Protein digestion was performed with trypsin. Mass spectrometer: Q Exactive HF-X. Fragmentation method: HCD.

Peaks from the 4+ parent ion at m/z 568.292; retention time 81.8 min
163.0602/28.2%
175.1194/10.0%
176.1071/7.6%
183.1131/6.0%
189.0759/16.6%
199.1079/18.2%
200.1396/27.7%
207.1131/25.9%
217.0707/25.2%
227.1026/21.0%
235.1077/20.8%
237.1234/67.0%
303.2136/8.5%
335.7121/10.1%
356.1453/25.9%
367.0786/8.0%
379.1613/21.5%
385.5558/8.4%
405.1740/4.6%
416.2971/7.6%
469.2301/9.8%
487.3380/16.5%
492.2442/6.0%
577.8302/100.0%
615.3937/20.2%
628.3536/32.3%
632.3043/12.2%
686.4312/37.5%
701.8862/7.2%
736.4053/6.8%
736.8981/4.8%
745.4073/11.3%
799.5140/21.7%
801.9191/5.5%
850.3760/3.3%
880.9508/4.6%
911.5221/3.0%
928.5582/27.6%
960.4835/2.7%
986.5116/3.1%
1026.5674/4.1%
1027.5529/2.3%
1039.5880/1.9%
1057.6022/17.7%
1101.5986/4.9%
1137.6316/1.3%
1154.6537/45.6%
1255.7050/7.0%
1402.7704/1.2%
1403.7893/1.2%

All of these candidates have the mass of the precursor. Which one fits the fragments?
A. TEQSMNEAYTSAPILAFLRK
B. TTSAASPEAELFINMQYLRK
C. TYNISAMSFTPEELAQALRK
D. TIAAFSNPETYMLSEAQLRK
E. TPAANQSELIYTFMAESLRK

Result: C, TYNISAMSFTPEELAQALRK. Tally of matched b and y ions: 2 for A, 2 for B, 18 for C, 3 for D and 4 for E.

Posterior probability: 0.99
Peaks accounted for: 303.2136 y2, 416.2971 y3, 487.3380 y4, 615.3937 y5, 686.4312 y6, 799.5140 y7, 928.5582 y8, 1057.6022 y9, 1154.6537 y10, 577.8302 y10^2+, 385.5558 y10^3+, 1255.7050 y11, 628.3536 y11^2+, 1402.7704 y12, 701.8862 y12^2+, 745.4073 y13^2+, 379.1613 b3, 492.2442 b4, 200.1396 y3-NH3^2+, 1039.5880 y9-H2O, 1137.6316 y10-NH3, 736.4053 y13-H2O^2+, 736.8981 y13-NH3^2+, 801.9191 y14-H2O^2+, 880.9508 y16-H2O^2+, 632.3043 b6-H2O, 850.3760 b8-H2O, 237.1234 a2, 199.1079 int(TP), 207.1131 int(SF-CO), 227.1026 int(PE), 235.1077 int(SF), 356.1453 int(PEE), 469.2301 int(PEEL)